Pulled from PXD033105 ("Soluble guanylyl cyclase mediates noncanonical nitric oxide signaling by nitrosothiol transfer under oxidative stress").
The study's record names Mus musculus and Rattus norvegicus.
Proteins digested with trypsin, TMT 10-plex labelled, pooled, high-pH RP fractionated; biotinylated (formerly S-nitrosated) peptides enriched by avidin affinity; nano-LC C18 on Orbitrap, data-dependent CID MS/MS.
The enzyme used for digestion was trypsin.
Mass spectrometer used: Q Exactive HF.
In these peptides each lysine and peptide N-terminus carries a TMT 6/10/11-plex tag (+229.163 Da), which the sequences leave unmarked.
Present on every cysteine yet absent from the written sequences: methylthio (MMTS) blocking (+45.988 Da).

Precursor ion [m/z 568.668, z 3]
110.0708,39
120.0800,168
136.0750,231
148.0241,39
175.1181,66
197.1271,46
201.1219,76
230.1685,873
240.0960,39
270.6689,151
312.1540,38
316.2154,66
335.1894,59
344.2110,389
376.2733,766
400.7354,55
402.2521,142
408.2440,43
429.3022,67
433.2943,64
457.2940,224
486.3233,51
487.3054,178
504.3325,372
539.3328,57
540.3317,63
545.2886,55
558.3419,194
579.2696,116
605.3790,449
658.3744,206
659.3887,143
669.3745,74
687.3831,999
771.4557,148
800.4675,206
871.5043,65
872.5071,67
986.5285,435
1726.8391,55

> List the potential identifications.
NITEIADLTQK
P(correct): 99%

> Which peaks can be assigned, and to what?
mz,ion
376.2733,y1 +K
504.3325,y2 +Q
605.3790,y3 +T
344.2110,b1 +N
457.2940,b2 +I
558.3419,b3 +T
687.3831,b4 +E
800.4675,b5 +I
871.5043,b6 +A
986.5285,b7 +D
486.3233,y2-H2O
487.3054,y2-NH3
408.2440,y5-H2O^2+
540.3317,b3-H2O
669.3745,b4-H2O
316.2154,a1
429.3022,a2
659.3887,a4
230.1685,cleaved tag
872.5071,b6 iso1

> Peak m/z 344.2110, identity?
The annotation at m/z 344.2110 is b1, which stands for the first residue (N), charge 1+.

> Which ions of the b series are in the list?
b1, b2, b3, b4, b5, b6 and b7.

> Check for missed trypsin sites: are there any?
The peptide contains none.

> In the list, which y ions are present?
y1, y2 and y3.